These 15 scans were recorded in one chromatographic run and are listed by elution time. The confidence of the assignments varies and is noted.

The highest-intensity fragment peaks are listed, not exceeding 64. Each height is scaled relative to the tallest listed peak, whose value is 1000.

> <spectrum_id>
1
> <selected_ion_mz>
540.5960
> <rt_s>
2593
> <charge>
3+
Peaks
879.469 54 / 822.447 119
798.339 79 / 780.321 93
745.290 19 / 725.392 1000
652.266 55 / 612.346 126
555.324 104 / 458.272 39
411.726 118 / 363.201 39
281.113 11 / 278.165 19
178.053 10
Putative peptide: GPNGEAGSAGPP[+15.9949]GPP[+15.9949]GLR - 40% or something else - 60%
Ions assigned:
458.272	y4
555.324	y5
278.165	y5^2
612.346	y6
725.392	y7
363.201	y7^2
822.447	y8
411.726	y8^2
879.469	y9
798.339	b10
652.266	b8-H2O
780.321	b10-H2O

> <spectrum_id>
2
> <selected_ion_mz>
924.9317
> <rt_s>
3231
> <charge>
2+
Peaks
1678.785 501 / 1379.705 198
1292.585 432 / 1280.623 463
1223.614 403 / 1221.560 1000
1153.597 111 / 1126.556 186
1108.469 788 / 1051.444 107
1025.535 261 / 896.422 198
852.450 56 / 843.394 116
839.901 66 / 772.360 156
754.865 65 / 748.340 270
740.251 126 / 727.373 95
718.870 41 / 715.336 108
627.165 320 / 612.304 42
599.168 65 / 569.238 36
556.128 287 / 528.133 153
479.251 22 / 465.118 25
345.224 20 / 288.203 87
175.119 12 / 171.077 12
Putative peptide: GP[+15.9949]P[+15.9949]GPMGPP[+15.9949]GLAGPP[+15.9949]GESGR - 70% or something else - 30%
Ions assigned:
175.119	y1
715.336	y7
772.360	y8
843.394	y9
1126.556	y12
1223.614	y13
612.304	y13^2
1280.623	y14
754.865	y16^2
1678.785	y18
839.901	y18^2
896.422	y19^2
171.077	b2
569.238	b6

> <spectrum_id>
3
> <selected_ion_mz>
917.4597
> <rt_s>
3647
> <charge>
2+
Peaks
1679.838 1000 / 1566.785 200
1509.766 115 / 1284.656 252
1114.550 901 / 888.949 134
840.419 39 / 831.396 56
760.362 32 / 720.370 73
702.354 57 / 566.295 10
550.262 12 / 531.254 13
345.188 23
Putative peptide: GPP[+15.9949]GPQGLP[+15.9949]GLAGTAGEP[+15.9949]GR - 75% or something else - 25%
Ions assigned:
345.188	y3
531.254	y5
760.362	y8
831.396	y9
1114.550	y12
1284.656	y14
1509.766	y16
1566.785	y17
1679.838	y18
840.419	y18^2
888.949	y19^2
550.262	b6
720.370	b8
702.354	b8-H2O
566.295	internal-P[+15.9949]GPQGL

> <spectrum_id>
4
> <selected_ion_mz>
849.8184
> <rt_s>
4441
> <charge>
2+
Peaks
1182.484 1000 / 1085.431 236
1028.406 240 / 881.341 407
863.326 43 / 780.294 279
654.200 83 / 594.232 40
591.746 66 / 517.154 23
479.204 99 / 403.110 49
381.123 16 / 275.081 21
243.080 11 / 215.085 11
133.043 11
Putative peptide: C[+39.9949]VC[+57.0215]NPGFTGEDC[+57.0215]GSR - 75% or something else - 25%
Ions assigned:
479.204	y4
594.232	y5
780.294	y7
881.341	y8
1028.406	y9
1085.431	y10
1182.484	y11
591.746	y11^2
243.080	b2
403.110	b3
517.154	b4
863.326	y8-H2O
654.200	b6-NH3
215.085	a2
275.081	internal-C[+57.0215]N
133.043	immonium C(cam)

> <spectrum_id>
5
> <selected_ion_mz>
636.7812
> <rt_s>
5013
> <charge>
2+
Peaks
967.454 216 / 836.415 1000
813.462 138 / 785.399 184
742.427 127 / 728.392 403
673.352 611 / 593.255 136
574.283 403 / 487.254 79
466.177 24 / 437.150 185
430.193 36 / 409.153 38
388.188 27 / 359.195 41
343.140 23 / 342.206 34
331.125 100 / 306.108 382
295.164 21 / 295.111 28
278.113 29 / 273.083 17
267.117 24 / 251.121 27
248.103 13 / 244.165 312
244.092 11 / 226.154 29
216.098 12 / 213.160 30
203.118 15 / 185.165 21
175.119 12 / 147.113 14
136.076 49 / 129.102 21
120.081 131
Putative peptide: [+43.0058]-DFMYVSQDPK - 80% or something else - 20%
Ions assigned:
147.113	y1
244.165	y2
359.195	y3
487.254	y4
574.283	y5
673.352	y6
836.415	y7
967.454	y8
306.108	b2
437.150	b3
129.102	y1-H2O
226.154	y2-H2O
278.113	a2
409.153	a3
216.098	internal-SQ
244.092	internal-QD
267.117	internal-MY-CO
295.111	internal-MY
331.125	internal-SQD
430.193	internal-VSQD
120.081	immonium F
136.076	immonium Y

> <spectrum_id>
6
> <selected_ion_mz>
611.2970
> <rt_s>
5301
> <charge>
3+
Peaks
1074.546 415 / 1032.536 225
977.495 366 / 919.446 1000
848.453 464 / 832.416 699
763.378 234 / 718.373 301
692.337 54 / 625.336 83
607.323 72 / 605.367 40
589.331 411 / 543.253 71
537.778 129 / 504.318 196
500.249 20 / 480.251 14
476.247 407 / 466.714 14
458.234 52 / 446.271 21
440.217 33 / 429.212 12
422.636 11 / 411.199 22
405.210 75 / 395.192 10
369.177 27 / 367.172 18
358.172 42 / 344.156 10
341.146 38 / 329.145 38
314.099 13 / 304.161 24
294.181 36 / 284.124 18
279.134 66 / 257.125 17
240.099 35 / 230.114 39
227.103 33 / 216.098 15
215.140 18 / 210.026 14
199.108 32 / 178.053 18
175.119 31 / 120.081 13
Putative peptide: [+43.0058]-ATQQAEQLSNELATER - 80% or something else - 20%
Ions assigned:
175.119	y1
304.161	y2
405.210	y3
476.247	y4
589.331	y5
718.373	y6
832.416	y7
919.446	y8
1032.536	y9
216.098	b2
344.156	b3
543.253	b5
458.234	y4-H2O
230.114	y4-NH3^2
257.125	internal-QQ
329.145	internal-QAE
358.172	internal-TQQ
429.212	internal-TQQA

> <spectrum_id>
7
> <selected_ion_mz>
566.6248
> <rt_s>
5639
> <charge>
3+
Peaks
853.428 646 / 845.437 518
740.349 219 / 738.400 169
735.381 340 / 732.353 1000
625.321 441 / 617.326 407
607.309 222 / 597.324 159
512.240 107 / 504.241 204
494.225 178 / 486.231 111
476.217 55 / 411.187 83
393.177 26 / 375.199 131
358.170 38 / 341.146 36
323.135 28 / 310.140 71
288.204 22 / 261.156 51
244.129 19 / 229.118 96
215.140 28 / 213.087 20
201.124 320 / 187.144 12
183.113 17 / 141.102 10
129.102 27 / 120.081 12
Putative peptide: DLPPDTTLLDLQ[+0.9840]NNK - 98%
Chemical formula: C73H120N18O28
Backbone bonds with an ion: 8 of 14
Ions assigned:
261.156	y2
375.199	y3
504.241	y4
617.326	y5
732.353	y6
845.437	y7
735.381	y13^2
229.118	b2
740.349	b7
853.428	b8
129.102	y1-H2O
244.129	y2-NH3
358.170	y3-NH3
486.231	y4-H2O
201.124	a2
187.144	internal-TL-CO
213.087	internal-PD
215.140	internal-TL
310.140	internal-PPD
411.187	internal-PPDT
625.321	internal-PPDTTL

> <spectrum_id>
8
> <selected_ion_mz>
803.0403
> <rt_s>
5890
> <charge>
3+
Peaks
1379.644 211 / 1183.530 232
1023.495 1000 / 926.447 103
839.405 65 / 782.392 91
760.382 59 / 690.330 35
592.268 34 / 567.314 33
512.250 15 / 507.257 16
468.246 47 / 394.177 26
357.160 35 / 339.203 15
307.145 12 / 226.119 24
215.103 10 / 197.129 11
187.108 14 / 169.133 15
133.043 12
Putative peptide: N[+0.9840]VSC[+57.0215]PQLEVPVC[+57.0215]PSGFQLSC[+57.0215]K - 90%
Chemical formula: C102H163N27O34S3
Backbone bonds with an ion: 10 of 20
Ions assigned:
307.145	y2
394.177	y3
507.257	y4
782.392	y6
839.405	y7
926.447	y8
1023.495	y9
512.250	y9^2
1183.530	y10
592.268	y10^2
1379.644	y12
690.330	y12^2
215.103	b2
187.108	a2
169.133	internal-VP-CO
197.129	internal-VP
226.119	internal-PQ
339.203	internal-PQL
357.160	internal-PVC[+57.0215]
468.246	internal-PQLE
567.314	internal-PQLEV
133.043	immonium C(cam)

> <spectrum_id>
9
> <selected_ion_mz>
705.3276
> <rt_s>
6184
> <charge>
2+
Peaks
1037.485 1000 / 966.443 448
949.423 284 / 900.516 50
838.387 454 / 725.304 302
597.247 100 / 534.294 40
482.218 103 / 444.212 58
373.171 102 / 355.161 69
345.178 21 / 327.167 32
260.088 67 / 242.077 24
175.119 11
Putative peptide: [+43.0058]-DTLAQLQDC[+57.0215]FR - 80% or something else - 20%
Ions assigned:
175.119	y1
482.218	y3
597.247	y4
725.304	y5
838.387	y6
966.443	y7
1037.485	y8
260.088	b2
373.171	b3
444.212	b4
949.423	y7-NH3
242.077	b2-H2O
355.161	b3-H2O
345.178	a3

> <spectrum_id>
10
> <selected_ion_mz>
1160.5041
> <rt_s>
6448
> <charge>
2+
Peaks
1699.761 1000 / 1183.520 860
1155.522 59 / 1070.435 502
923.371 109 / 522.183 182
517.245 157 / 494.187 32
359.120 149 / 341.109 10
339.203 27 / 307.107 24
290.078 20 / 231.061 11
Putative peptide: DDQYVPQC[+57.0215]DDLGHFIPLQC[+57.0215] - 90%
Chemical formula: C100H146N26O34S2
Backbone bonds with an ion: 6 of 18
Peptide ends: one end was not made by the enzyme
Ions assigned:
307.107	y2
517.245	y4
1699.761	y14
231.061	b2
359.120	b3
522.183	b4
290.078	y2-NH3
341.109	b3-H2O
494.187	a4
339.203	internal-PLQ

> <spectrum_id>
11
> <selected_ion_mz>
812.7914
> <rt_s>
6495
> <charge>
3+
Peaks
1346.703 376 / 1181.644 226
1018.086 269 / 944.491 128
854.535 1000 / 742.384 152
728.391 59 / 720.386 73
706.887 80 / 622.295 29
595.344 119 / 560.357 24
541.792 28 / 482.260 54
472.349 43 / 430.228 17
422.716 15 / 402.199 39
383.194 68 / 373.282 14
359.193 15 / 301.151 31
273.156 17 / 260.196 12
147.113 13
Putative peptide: [+43.0058]-SGLTPLHLVAQEGHVPVADVLIK - 35% or something else - 65%
Ions assigned:
147.113	y1
260.196	y2
373.282	y3
472.349	y4
854.535	y8
1018.086	y19^2
301.151	b3
402.199	b4
1346.703	b13
742.384	b14^2
273.156	a3
383.194	internal-PVAD
482.260	internal-PVADV
560.357	internal-PLHLV
595.344	internal-PVADVL

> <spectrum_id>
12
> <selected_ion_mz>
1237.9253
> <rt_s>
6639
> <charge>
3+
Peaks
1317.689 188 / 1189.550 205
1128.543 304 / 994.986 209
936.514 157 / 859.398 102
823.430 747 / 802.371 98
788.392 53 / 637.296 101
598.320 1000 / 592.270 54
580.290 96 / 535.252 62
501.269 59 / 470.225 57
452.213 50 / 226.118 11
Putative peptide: TGDAGPVGP[+15.9949]P[+15.9949]GPPGP[+15.9949]PGP[+15.9949]PGPPSAGFDFSFLPQPPQEK - 10% or TGDAGPVGP[+15.9949]PGPP[+15.9949]GP[+15.9949]PGP[+15.9949]PGPPSAGFDFSFLPQPPQEK - 10% or something else - 80%
Positional isomers that this scan does not fully resolve.
Ions assigned for the first candidate:
501.269	y4
598.320	y5
823.430	y7
936.514	y8
1317.689	y11
994.986	y18^2
1128.543	y21^2
1189.550	b14
637.296	b8-H2O
226.118	internal-PQ
452.213	internal-PPQE
535.252	internal-P[+15.9949]P[+15.9949]GPPG

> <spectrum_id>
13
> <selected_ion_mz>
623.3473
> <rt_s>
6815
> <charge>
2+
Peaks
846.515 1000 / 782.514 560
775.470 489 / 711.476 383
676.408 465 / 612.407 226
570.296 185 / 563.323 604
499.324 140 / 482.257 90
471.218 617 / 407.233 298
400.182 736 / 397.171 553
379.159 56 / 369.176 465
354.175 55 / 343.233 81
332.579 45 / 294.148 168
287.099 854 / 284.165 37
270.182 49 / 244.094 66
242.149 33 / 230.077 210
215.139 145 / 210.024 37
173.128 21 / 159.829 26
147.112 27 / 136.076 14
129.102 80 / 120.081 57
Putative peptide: [+43.0058]-ADGLAVIGVLM[+15.9949]K - 90%
Chemical formula: C54H96N14O17S
Backbone bonds with an ion: 9 of 11
Ions assigned:
147.112	y1
294.148	y2
407.233	y3
563.323	y5
676.408	y6
775.470	y7
846.515	y8
230.077	b2
287.099	b3
400.182	b4
471.218	b5
570.296	b6
129.102	y1-H2O
343.233	y3-CH4SO
499.324	y5-CH4SO
612.407	y6-CH4SO
711.476	y7-CH4SO
782.514	y8-CH4SO
242.149	internal-GLA
270.182	internal-VIG

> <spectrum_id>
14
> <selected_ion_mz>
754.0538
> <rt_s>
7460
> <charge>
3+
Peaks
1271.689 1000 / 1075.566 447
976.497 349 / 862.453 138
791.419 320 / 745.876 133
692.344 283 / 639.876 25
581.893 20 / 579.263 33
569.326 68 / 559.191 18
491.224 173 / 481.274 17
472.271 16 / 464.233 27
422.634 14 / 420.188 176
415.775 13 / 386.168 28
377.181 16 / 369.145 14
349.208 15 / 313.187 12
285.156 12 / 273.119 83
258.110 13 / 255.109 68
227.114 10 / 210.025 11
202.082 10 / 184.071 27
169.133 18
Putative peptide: [+43.0058]-ASAFALQEQPVVNAVIDDTTK - 90%
Chemical formula: C98H158N26O35
Backbone bonds with an ion: 13 of 20
Ions assigned:
349.208	y3
464.233	y4
579.263	y5
692.344	y6
791.419	y7
862.453	y8
976.497	y9
1075.566	y10
1271.689	y12
202.082	b2
273.119	b3
420.188	b4
491.224	b5
184.071	b2-H2O
255.109	b3-H2O
258.110	internal-QE
285.156	internal-VNA
313.187	internal-ALQ
377.181	internal-SAFA
386.168	internal-QEQ
481.274	internal-PVVNA

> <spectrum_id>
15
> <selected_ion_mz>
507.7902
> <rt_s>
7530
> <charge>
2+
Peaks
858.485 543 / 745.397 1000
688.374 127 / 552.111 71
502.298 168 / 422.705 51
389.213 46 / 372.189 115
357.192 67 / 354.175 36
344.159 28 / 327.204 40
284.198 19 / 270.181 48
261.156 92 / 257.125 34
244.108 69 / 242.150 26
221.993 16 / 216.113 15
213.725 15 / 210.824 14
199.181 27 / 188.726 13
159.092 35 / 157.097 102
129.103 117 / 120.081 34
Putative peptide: [+43.0058]-LLGWIQNK - 85% or something else - 15%
Chemical formula: C47H75N13O12
Backbone bonds with an ion: 6 of 7
Ions assigned:
261.156	y2
389.213	y3
502.298	y4
688.374	y5
745.397	y6
858.485	y7
157.097	b1
270.181	b2
327.204	b3
372.189	y3-NH3
129.103	a1
216.113	internal-GW-CO
242.150	internal-IQ
244.108	internal-GW
357.192	internal-LGW
159.092	immonium W

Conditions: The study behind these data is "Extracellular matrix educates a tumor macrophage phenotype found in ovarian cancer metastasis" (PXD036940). Sample: Homo sapiens. The sample: clinical group: ovarian cancer metastasis; extract: ECM enrichment, urea solubilization, trypsin digest. Digestion protease: trypsin. Mass spectrometer: Q Exactive.